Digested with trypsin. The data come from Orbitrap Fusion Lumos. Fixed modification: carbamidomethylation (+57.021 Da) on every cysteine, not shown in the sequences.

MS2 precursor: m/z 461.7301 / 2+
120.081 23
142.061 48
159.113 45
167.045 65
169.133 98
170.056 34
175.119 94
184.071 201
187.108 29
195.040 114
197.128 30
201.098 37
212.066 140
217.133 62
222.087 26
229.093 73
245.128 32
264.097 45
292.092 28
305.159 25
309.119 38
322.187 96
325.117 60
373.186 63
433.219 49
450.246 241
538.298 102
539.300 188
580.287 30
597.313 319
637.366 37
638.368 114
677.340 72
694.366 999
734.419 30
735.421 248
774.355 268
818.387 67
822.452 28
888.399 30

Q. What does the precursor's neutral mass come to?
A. In daltons, 921.446, from (m/z − 1.00728) × 2.

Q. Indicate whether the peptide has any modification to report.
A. No, none.

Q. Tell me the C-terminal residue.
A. R, that is, arginine.

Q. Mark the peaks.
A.
y1 +R 175.119
y2 +F 322.187
y3 +Q 450.246
y4 +F 597.313
y5 +P 694.366
b2 +NN 229.093
y2-NH3 305.159
y3-NH3 433.219
y4-NH3 580.287
y5-NH3 677.340
b2-NH3 212.066
b3-NH3 309.119
a2 201.098
int. PF-CO 217.133
int. PF 245.128
int. PFQ 373.186
imm. F 120.081

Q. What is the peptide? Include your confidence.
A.
- NNPFQFR (confidence 0.99)

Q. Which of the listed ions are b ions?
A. b2.